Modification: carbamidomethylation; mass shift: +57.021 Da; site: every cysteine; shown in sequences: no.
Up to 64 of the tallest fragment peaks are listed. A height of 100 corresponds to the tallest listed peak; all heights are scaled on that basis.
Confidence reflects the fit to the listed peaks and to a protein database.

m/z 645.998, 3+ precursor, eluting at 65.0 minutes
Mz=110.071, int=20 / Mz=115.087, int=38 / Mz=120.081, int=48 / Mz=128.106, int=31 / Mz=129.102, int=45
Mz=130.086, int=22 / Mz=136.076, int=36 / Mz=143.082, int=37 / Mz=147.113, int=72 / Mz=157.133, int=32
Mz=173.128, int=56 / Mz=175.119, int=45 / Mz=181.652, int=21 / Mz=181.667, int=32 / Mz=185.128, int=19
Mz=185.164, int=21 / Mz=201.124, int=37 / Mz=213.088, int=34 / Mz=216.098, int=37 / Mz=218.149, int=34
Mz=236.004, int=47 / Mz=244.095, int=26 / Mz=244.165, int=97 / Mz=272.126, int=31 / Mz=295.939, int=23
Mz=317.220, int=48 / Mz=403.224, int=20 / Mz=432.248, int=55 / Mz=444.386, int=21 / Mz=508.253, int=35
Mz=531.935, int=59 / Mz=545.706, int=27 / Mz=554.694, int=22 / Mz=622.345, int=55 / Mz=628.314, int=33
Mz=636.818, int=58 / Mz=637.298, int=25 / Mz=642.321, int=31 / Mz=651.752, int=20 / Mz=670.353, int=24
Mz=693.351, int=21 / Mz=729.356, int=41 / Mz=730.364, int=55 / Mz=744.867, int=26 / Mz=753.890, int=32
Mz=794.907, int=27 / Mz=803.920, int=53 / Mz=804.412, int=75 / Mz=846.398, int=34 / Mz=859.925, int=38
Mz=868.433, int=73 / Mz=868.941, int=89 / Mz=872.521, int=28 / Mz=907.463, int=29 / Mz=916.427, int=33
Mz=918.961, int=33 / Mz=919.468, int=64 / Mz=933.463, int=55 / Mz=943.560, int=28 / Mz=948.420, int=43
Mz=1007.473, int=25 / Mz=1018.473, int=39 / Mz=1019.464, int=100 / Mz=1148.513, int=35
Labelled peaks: 110.071 imm. H, 120.081 imm. F, 129.102 y1-H2O, 130.086 y1-NH3, 136.076 imm. Y, 147.113 y1, 173.128 a2, 201.124 b2, 317.220 y3, 432.248 y4, 622.345 y12++, 794.907 y15-H2O++, 803.920 y15++, 859.925 y16-NH3++, 868.433 y16++, 868.941 y16++ 13C, 872.521 y9, 918.961 y17++, 919.468 y17++ 13C, 943.560 y10
Sequence: VTETFDYHAAGAIKN(+0.98)GLK
Confidence: very strong
Mods: deamidation on N15; Bonds covered: 9 of 17; Source protein: Uncharacterized protein Rv0088 (Rv0088, P9WM73); Species: Mycobacterium tuberculosis; Neutral mass: 1934.972 Da

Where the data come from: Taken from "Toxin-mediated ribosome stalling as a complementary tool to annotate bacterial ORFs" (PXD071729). Source organism: Mycobacterium tuberculosis H37Rv. Proteins were cut into peptides with trypsin. Acquired on Orbitrap Eclipse.